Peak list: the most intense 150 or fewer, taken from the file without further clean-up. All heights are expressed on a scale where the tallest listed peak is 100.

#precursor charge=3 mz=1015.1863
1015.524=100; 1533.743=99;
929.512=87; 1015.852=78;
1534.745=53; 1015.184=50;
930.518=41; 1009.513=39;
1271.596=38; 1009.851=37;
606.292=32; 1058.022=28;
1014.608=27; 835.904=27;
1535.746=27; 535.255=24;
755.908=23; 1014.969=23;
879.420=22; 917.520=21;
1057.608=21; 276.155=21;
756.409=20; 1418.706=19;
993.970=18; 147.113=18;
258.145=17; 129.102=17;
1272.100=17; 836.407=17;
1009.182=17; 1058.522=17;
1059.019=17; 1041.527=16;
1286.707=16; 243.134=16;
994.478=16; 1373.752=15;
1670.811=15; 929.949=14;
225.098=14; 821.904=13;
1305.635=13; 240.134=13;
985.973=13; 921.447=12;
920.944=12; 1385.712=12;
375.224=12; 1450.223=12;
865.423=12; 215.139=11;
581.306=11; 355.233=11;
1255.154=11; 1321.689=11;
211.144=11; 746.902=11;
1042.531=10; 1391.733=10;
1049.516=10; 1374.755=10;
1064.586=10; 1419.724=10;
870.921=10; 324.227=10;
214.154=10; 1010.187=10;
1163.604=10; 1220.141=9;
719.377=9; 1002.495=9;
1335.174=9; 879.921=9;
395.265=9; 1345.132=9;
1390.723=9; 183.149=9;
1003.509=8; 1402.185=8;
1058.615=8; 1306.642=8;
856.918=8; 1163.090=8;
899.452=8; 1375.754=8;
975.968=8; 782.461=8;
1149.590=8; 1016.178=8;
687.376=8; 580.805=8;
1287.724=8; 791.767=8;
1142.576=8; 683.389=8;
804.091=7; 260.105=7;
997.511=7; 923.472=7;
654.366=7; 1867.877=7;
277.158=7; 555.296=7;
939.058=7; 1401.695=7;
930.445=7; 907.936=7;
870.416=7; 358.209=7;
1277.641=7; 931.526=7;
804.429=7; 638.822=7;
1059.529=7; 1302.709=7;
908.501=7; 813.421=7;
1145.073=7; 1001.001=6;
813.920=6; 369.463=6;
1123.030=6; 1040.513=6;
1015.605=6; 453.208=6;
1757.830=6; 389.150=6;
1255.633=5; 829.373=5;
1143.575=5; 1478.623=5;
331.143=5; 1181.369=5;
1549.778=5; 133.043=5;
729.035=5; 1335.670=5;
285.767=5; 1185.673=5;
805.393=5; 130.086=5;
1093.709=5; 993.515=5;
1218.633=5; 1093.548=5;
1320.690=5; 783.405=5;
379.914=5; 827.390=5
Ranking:
1) LEEEGDRVITYLDHSTQKPLIAC[Carbamidomethyl]VEK, probability 0.99
Modifications: carbamidomethylation on C23
Elemental formula: C132H215N35O45S
Precursor mass error: +1.3 ppm
Share of listed intensity explained: 73%
Cleavages seen: 18 of 25
Source protein: Cullin-4A (CUL4A, Q13619)
Taxon: Homo sapiens
Annotated peaks: 129.102 y1-H2O | 130.086 y1-NH3 | 133.043 immonium C(cam) | 147.113 y1 | 183.149 int PL-CO | 211.144 int PL | 215.139 a2 | 225.098 int HS | 243.134 b2 | 258.145 y2-H2O | 260.105 int C[Carbamidomethyl]V | 276.155 y2 | 277.158 y2 isotope | 324.227 int PLI | 331.143 int AC[Carbamidomethyl]V | 358.209 int TQK | 375.224 y3 | 389.150 int C[Carbamidomethyl]VE | 395.265 int PLIA | 453.208 int LDHS | 535.255 y4 | 555.296 int PLIAC[Carbamidomethyl] | 606.292 y5 | 654.366 int PLIAC[Carbamidomethyl]V | 687.376 y12++ | 719.377 y6 | 746.902 y13-H2O++ | 755.908 y13++ | 756.409 y13++ isotope | 813.421 y14++ | 813.920 y14++ isotope | 827.390 b14-NH3++ | 829.373 b7 | 835.904 b14++ | 836.407 b14++ isotope | 870.416 b15-H2O++ | 870.921 b15-H2O++ isotope | 879.420 b15++ | 879.921 b15++ isotope | 920.944 b16-H2O++ | 921.447 b16-H2O++ isotope | 929.512 y8 | 929.949 b16++ | 930.445 b16++ isotope | 930.518 y8 isotope | 931.526 y8 2nd isotope | 993.970 b17++ | 994.478 b17++ isotope | 1009.182 parent-H2O+++ | 1009.513 parent-NH3+++ | 1009.851 parent-NH3+++ isotope | 1010.187 parent-NH3+++ 2nd isotope | 1015.184 parent+++ | 1015.524 parent+++ isotope | 1015.852 parent+++ 2nd isotope | 1016.178 parent+++ 3rd isotope | 1041.527 b9 | 1042.531 b9 isotope | 1049.516 b18-NH3++ | 1057.608 y9 | 1058.022 b18++ | 1058.522 b18++ isotope | 1058.615 y9 isotope | 1059.019 b18++ 2nd isotope | 1059.529 b18++ 3rd isotope | 1142.576 b10 | 1143.575 b10 isotope | 1163.090 b20++ | 1185.673 y10 | 1255.154 b22++ | 1277.641 a11 | 1286.707 y11 | 1305.635 b11 | 1306.642 b11 isotope | 1335.174 b23++ | 1335.670 b23++ isotope | 1373.752 y12 | 1374.755 y12 isotope | 1375.754 y12 2nd isotope | 1390.723 a12 | 1391.733 a12 isotope | 1401.695 b12-NH3 | 1418.706 b12 | 1533.743 b13 | 1534.745 b13 isotope | 1535.746 b13 2nd isotope | 1670.811 b14 | 1757.830 b15

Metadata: Source species: Homo sapiens. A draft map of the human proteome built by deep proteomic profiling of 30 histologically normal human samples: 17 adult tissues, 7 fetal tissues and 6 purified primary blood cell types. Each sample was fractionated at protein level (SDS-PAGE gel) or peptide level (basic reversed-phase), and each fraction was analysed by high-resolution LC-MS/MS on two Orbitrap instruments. Conditions of this sample: clinical group: histologically normal; time: fetal; material: ovary; extract: basic reversed-phase peptide fractionation; method: basic reversed-phase fractionation, LTQ Orbitrap Elite; fraction: 10. Cleavage enzyme: trypsin. These are HCD spectra.